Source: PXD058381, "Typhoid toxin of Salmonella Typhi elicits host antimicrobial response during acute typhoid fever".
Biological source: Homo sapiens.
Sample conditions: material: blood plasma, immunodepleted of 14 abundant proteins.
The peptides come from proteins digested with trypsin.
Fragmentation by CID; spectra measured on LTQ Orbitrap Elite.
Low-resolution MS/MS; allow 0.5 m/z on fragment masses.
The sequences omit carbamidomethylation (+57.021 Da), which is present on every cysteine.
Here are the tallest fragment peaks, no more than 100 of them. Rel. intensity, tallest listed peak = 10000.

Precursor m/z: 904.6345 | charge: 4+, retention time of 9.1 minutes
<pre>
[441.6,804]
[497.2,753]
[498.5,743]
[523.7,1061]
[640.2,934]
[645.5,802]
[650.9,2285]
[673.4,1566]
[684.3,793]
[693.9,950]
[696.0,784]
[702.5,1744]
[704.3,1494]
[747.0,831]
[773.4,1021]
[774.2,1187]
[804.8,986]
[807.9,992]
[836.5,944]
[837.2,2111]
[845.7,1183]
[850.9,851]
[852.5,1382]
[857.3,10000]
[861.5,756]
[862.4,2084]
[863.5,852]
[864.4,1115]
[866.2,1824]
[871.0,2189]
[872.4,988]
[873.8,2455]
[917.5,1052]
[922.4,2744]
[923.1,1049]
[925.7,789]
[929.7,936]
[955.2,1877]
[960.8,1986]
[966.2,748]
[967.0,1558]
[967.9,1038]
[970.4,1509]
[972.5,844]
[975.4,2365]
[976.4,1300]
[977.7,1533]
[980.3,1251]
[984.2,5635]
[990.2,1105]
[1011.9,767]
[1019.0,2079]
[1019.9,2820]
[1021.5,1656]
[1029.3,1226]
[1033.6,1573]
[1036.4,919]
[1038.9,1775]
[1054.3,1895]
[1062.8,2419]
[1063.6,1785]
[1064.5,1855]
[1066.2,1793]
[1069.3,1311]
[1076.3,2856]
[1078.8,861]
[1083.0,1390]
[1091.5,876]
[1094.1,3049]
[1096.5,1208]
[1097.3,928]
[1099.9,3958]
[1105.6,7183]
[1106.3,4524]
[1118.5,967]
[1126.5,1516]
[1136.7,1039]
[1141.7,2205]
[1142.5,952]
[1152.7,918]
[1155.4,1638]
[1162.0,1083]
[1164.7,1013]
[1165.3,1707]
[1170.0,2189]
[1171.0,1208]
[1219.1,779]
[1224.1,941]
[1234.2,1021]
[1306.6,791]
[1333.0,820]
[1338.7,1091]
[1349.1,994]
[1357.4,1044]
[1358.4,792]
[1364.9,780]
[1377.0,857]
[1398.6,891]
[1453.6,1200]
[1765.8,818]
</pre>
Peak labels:
523.7 → b10 2+
645.5 → y5
684.3 → y6-H2O
702.5 → y6
747.0 → b15 2+
852.5 → b8
857.3 → y26 3+
862.4 → b18 2+ or b27 3+
975.4 → y19 2+
984.2 → y30 3+
1019.0 → y20 2+
1036.4 → b21 2+
1062.8 → y21 2+
1126.5 → y22 2+
1170.0 → y23 2+
Proposed sequence: SSQSNYGQHGSGSSQSSGYGQHGSSSGQTTGFGQ(+0.98)HR, probability 70%; SSQSNYGQHGSGSSQSSGYGQHGSSSGQ(+0.98)TTGFGQHR, probability 15%
From protein: Filaggrin-2 (FLG2, Q5D862) | Organism: Homo sapiens | Measured neutral mass: 3614.509 Da